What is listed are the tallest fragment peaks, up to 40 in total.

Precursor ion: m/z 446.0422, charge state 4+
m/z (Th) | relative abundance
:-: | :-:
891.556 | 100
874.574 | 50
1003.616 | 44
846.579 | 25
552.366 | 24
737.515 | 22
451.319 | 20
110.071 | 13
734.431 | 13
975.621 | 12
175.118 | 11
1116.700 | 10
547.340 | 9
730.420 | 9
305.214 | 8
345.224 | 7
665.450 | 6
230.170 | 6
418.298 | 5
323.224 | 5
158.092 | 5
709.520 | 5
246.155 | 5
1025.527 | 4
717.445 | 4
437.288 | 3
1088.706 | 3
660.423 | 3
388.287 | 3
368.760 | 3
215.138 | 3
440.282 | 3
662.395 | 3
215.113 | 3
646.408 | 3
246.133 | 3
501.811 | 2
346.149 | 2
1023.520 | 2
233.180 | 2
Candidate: [TMTpro]-K[TMTpro]HELLTK[TMTpro] [0.99]
Elemental formula: C63[13C]21H144N14[15N]6O20
Calculated mass: 1780.1392 Da
Explained intensity: 53%
Backbone bonds with an ion: 6 of 6
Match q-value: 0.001
Species: Mus musculus
Neutral mass: 1780.140 Da
Order taken from the database: none
What each peak is: 110.071 imm(H); 215.138 int(LT); 305.214 cleaved tag; 451.319 y1; 552.366 y2; 665.450 y3; 709.520 a1; 737.515 b1; 846.579 a2; 874.574 b2; 975.621 a3; 1003.616 b3; 1088.706 a4; 1116.700 b4

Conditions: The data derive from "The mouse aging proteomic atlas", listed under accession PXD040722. Sample from Mus musculus. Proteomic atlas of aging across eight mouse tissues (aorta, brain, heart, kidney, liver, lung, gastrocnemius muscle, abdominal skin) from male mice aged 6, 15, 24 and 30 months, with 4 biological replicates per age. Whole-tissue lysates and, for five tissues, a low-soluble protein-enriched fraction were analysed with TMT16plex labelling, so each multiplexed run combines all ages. Sample details: strain: C57BL/6J; genotype: wild type; mixed in run: ages 6, 15, 24 and 30 months. Proteolytic enzyme: trypsin. MS used: Orbitrap Fusion Lumos.